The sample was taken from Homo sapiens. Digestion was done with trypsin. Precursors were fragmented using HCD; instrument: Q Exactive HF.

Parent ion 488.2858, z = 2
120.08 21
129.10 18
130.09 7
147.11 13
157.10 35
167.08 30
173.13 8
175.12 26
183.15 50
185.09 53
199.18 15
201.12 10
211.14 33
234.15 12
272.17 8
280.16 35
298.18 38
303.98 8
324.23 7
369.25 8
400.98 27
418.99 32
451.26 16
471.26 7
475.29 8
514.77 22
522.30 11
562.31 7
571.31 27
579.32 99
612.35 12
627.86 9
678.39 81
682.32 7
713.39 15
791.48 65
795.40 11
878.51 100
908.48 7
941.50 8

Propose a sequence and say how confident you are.
#1 PSLVGSFIR: very high

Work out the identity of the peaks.
- 175.12: y1+
- 522.30: y4+
- 579.32: y5+
- 678.39: y6+
- 791.48: y7+
- 878.51: y8+
- 185.09: b2+
- 298.18: b3+
- 167.08: b2-H2O+
- 280.16: b3-H2O+
- 157.10: a2+
- 173.13: internal SL-CO
- 201.12: internal SL
- 120.08: imm. F